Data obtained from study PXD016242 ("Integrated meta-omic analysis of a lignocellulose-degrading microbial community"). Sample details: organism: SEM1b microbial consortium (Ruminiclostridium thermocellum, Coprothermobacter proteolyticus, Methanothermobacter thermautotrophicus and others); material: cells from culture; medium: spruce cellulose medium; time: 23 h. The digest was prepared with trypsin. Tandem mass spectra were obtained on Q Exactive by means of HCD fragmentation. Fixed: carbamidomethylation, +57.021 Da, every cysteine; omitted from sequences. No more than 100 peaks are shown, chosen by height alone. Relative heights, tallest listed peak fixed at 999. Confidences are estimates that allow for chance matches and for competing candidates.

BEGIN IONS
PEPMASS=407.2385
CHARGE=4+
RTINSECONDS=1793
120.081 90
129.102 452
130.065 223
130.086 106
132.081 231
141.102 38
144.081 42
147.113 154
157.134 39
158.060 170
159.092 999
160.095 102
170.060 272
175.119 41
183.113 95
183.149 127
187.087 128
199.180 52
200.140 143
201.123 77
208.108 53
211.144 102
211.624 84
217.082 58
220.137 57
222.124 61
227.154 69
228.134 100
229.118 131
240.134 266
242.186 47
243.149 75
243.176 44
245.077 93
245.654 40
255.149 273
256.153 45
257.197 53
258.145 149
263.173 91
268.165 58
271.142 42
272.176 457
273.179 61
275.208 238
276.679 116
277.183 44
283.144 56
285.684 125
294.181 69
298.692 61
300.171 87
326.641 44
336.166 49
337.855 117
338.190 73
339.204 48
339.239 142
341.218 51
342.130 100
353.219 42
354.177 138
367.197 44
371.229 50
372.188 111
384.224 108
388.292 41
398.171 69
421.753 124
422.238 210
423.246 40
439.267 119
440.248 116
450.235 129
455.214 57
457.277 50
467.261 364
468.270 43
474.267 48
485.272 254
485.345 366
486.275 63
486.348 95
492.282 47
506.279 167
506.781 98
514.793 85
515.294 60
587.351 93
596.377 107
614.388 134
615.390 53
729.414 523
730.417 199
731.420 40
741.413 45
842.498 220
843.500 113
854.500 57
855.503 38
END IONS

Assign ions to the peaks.
y1: 147.113
y2: 275.208
y3: 388.292
y4: 485.345
y4^2: 243.176
y5: 614.388
y6: 729.414
y7: 842.498
y7^2: 421.753
y8^2: 514.793
b2: 258.145
b3: 372.188
b4: 485.272
y1-18: 129.102
y1-17: 130.086
y2-18: 257.197
y5-18: 596.377
y5-18^2: 298.692
y8-17^2: 506.279
b2-18: 240.134
b3-18: 354.177
b4-18: 467.261
a4: 457.277
PI-28 internal: 183.149
NL-28 internal: 200.140
LD-28 internal: 201.123
PI internal: 211.144
DE-28 internal: 217.082
NL internal: 228.134
LD internal: 229.118
IK internal: 242.186
DE internal: 245.077
IW-28 internal: 272.176
IW internal: 300.171
PIK internal: 339.239
NLI internal: 341.218
DEP internal: 342.130
LDEP internal: 455.214
Imm-W: 159.092
Imm-W iso1: 160.095
IW-28 internal iso1: 273.179
b4 iso1: 486.275
y4 iso1: 486.348
y8-17^2 iso1: 506.781
y8^2 iso1: 515.294
y5 iso1: 615.390
y6 iso1: 730.417
y6 iso2: 731.420
y7 iso1: 843.500

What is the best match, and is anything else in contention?
EKNLIWLDEPIKK
Probability: 99%

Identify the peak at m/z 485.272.
m/z 485.272 corresponds to b4, i.e. the first 4 residues (EKNL), charge 1+.